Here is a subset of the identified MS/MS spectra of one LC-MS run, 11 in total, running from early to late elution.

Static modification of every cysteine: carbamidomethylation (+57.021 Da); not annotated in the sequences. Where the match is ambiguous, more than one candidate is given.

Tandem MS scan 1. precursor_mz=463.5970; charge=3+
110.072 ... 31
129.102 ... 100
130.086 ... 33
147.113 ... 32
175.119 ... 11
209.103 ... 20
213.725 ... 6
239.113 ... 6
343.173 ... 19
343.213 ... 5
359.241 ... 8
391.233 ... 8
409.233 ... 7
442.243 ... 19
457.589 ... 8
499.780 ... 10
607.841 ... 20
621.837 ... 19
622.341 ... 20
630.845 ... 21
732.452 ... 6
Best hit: RGEVSGAGRKPFK
Conf.: strong, 90%
Also possible: nothing close
Molecular formula: C60H101N21O17; Theoretical neutral mass: 1387.7684 Da
Fragment assignments: 129.102 -> y1-H2O, 130.086 -> y1-NH3, 147.113 -> y1, 343.173 -> b3, 391.233 -> y3, 442.243 -> b4, 457.589 -> p-H2O^3, 499.780 -> b10^2, 607.841 -> y12-H2O^2, 621.837 -> b12^2, 622.341 -> b12^2 M+1, 732.452 -> y6

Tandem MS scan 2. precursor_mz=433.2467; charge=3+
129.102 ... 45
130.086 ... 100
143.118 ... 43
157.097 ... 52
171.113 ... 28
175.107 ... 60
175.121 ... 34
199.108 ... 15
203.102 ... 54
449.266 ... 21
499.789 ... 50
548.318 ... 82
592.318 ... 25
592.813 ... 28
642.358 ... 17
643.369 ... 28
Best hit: TTPTVRPGIAER
Conf.: strong, 90%
Also possible: nothing close
Molecular formula: C55H96N18O18; Theoretical neutral mass: 1296.7150 Da
Fragment assignments: 143.118 -> internal GI-CO, 171.113 -> internal GI, 175.107 -> a2, 175.121 -> y1, 199.108 -> internal TP, 203.102 -> b2, 449.266 -> y8^2, 499.789 -> y9^2, 548.318 -> y10^2, 642.358 -> y6

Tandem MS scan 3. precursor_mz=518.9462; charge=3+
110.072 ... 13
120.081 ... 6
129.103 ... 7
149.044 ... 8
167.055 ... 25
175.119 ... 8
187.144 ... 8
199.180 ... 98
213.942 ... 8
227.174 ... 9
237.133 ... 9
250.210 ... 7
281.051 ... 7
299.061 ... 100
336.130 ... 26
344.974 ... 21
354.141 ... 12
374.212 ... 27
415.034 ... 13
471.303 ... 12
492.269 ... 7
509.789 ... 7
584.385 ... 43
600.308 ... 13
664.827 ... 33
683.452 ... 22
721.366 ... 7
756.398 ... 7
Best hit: LIESEARPVADAAGR
Conf.: very strong, 99%
Also possible: nothing close
Molecular formula: C65H111N21O23; Theoretical neutral mass: 1553.8162 Da
Fragment assignments: 175.119 -> y1, 199.180 -> a2, 227.174 -> b2, 374.212 -> y4, 492.269 -> y10^2, 600.308 -> y12^2, 664.827 -> y13^2, 721.366 -> y14^2, 756.398 -> y8

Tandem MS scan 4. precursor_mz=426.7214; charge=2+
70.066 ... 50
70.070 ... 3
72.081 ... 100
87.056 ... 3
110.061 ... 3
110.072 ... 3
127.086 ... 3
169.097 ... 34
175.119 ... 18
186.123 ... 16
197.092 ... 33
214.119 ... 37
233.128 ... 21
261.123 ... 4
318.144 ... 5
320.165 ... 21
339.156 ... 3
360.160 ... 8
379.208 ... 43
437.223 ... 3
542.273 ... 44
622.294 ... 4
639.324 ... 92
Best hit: VNPYGFR
Conf.: very strong, 99%
Also possible: nothing close
Molecular formula: C40H57N11O10; Theoretical neutral mass: 851.4290 Da
Fragment assignments: 70.066 -> imm. P, 72.081 -> imm. V, 87.056 -> imm. N, 175.119 -> y1, 186.123 -> a2, 197.092 -> b2-NH3, 214.119 -> b2, 233.128 -> internal PY-CO, 261.123 -> internal PY, 318.144 -> internal PYG, 320.165 -> y5^2, 379.208 -> y3, 542.273 -> y4, 622.294 -> y5-NH3, 639.324 -> y5

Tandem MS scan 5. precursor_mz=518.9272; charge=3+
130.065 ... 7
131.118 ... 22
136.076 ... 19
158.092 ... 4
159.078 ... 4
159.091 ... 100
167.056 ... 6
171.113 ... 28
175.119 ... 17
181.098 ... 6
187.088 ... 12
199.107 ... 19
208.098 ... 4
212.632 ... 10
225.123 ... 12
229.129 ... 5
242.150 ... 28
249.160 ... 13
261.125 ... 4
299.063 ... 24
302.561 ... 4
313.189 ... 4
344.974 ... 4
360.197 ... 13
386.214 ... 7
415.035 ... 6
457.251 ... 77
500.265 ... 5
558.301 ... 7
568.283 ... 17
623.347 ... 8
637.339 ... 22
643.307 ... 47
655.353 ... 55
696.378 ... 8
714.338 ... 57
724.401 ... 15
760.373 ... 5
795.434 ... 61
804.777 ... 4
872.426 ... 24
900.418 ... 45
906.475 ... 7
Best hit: LREEDAWPTPAGGR
Conf.: very strong, 99%
Also possible: nothing close
Molecular formula: C67H103N21O22; Theoretical neutral mass: 1553.7587 Da
Fragment assignments: 158.092 -> y1-NH3, 159.091 -> imm. W, 171.113 -> internal PT-CO, 175.119 -> y1, 181.098 -> internal PT-H2O, 199.107 -> internal PT, 229.129 -> y5^2, 360.197 -> y4, 457.251 -> y5, 558.301 -> y6, 637.339 -> y7-H2O, 643.307 -> b5, 655.353 -> y7, 714.338 -> b6, 872.426 -> a7, 900.418 -> b7
Probable second peptide in the scan: LQATYALTR (2+), giving 242.150 -> b2, 313.189 -> b3, 623.347 -> y5, 724.401 -> y6, 795.434 -> y7

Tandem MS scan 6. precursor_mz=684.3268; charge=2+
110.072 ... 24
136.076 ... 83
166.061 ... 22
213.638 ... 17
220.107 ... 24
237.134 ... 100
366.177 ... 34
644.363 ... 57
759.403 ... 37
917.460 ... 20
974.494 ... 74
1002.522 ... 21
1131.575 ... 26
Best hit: ETYGSADGVALER
Conf.: strong, 90%
Also possible: nothing close
Molecular formula: C57H90N16O23; Theoretical neutral mass: 1366.6365 Da
Fragment assignments: 136.076 -> imm. Y, 644.363 -> y6, 759.403 -> y7, 917.460 -> y9, 974.494 -> y10

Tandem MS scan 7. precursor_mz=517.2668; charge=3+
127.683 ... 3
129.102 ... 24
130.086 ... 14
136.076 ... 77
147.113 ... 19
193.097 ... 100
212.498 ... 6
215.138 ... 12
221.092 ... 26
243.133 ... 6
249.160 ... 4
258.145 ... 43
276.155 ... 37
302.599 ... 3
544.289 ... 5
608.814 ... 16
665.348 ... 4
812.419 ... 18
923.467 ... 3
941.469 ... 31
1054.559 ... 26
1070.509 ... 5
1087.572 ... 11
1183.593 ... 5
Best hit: GYIEGQLRELDEK
Conf.: strong, 90%
Also possible: nothing close
Molecular formula: C67H108N18O24; Theoretical neutral mass: 1548.7784 Da
Fragment assignments: 129.102 -> y1-H2O, 130.086 -> y1-NH3, 136.076 -> imm. Y, 147.113 -> y1, 193.097 -> a2, 215.138 -> internal IE-CO, 221.092 -> b2, 243.133 -> internal IE, 258.145 -> y2-H2O, 276.155 -> y2, 544.289 -> y9^2, 608.814 -> y10^2, 665.348 -> y11^2, 1087.572 -> y9

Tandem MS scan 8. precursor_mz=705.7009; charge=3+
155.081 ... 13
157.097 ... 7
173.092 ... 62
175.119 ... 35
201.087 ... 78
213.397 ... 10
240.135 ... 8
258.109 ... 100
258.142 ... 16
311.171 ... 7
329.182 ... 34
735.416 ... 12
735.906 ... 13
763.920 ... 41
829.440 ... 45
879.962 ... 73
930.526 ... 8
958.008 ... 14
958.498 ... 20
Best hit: AEGVTMGPLASTAQREEVLR
Conf.: strong, 90%
Also possible: nothing close
Molecular formula: C88H151N27O31S; Theoretical neutral mass: 2114.0790 Da
Fragment assignments: 155.081 -> internal GP, 157.097 -> internal GV, 173.092 -> a2, 175.119 -> y1, 201.087 -> b2, 258.109 -> b3, 735.416 -> y13^2, 763.920 -> y14^2, 829.440 -> y15^2, 879.962 -> y16^2, 958.008 -> y18^2

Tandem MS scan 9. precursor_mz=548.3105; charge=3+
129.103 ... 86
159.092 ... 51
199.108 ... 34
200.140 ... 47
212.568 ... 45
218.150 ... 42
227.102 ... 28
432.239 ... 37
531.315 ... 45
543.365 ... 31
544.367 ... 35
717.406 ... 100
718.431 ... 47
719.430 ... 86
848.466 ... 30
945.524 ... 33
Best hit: NLTKTPSAIWVVDAK
Conf.: strong, 90%
Also possible: nothing close
Molecular formula: C75H123N19O22; Theoretical neutral mass: 1641.9090 Da
Fragment assignments: 129.103 -> y1-H2O, 159.092 -> imm. W, 199.108 -> internal TP, 200.140 -> a2, 218.150 -> y2, 432.239 -> y4, 531.315 -> y5, 717.406 -> y6

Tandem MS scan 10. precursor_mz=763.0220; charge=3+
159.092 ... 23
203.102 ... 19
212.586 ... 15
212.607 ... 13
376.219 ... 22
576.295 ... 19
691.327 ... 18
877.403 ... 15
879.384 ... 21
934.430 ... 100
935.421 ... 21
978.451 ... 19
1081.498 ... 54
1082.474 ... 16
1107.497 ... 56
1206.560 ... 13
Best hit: YNEDKSAAVEVFGWDEATQK
Conf.: strong, 90%
Also possible: nothing close
Molecular formula: C101H147N25O36; Theoretical neutral mass: 2286.0441 Da
Fragment assignments: 159.092 -> imm. W, 376.219 -> y3, 576.295 -> y5, 691.327 -> y6, 877.403 -> y7, 879.384 -> b8, 934.430 -> y8, 978.451 -> b9, 1081.498 -> y9, 1107.497 -> b10, 1206.560 -> b11

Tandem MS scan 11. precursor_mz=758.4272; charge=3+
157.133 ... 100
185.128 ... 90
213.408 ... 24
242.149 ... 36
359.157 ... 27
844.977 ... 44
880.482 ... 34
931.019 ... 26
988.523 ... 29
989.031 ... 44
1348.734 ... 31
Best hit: ALLDTAAVAVPLGGPELPQERR
Conf.: strong, 90%
Also possible: nothing close
Molecular formula: C100H169N29O31; Theoretical neutral mass: 2272.2539 Da
Fragment assignments: 157.133 -> a2, 185.128 -> b2, 242.149 -> internal AAV, 359.157 -> internal DTAA, 844.977 -> y16^2, 880.482 -> y17^2, 931.019 -> y18^2, 988.523 -> y19^2, 989.031 -> y19^2 M+1, 1348.734 -> y12

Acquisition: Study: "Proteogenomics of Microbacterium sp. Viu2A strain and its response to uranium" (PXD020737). Derived from Microbacterium sp. Conditions of this sample: strain: Viu2A. The proteins underwent trypsin digestion. MS used: Q Exactive HF.